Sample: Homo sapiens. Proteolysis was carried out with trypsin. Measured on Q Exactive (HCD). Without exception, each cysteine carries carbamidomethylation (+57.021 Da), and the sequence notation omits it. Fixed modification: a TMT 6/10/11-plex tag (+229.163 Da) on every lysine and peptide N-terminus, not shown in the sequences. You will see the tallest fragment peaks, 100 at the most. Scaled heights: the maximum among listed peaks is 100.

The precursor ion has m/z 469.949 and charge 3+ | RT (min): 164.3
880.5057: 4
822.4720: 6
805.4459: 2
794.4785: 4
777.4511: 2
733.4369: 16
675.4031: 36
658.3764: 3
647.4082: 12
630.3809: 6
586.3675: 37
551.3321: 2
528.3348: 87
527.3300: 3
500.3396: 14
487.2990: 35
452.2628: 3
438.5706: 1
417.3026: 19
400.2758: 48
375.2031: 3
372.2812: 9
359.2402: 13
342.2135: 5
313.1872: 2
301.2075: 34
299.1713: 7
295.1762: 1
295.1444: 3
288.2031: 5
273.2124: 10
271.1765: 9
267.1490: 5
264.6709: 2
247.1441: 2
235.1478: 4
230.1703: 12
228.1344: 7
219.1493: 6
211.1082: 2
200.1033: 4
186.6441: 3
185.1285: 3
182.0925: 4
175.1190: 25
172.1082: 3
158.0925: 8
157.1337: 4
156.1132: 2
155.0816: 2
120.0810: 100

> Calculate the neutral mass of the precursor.
Using (m/z − 1.00728) × 3, the mass is 1406.825 Da.

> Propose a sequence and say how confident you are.
AVQFFVQALR [high, 99%]

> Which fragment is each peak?
imm F = 120.0810 | int AL-CO = 157.1337 | y1-NH3 = 158.0925 | int QA-CO = 172.1082 | y1 = 175.1190 | int AL = 185.1285 | int QA = 200.1033 | int FV-CO = 219.1493 | int VQ = 228.1344 | whole tag = 230.1703 | int FV = 247.1441 | int FF-CO = 267.1490 | y2-NH3 = 271.1765 | a1 = 273.2124 | y2 = 288.2031 | int FF = 295.1444 | int VQA = 299.1713 | b1 = 301.2075 | int QAL = 313.1872 | y3-NH3 = 342.2135 | y3 = 359.2402 | a2 = 372.2812 | int VQF = 375.2031 | b2 = 400.2758 | y4 = 487.2990 | a3 = 500.3396 | b3 = 528.3348 | y5 = 586.3675 | a4 = 647.4082 | b4-NH3 = 658.3764 | b4 = 675.4031 | y6 = 733.4369 | a5 = 794.4785 | b5-NH3 = 805.4459 | b5 = 822.4720 | y7 = 880.5057

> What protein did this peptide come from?
DnaJ homolog subfamily C member 7 (DNAJC7, Q99615), residues 229 to 238.

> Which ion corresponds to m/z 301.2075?
m/z 301.2075 corresponds to b1, i.e. the first residue (A), charge 1+.

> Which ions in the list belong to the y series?
y1, y2, y3, y4, y5, y6 and y7.

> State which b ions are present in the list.
b1, b2, b3, b4 and b5.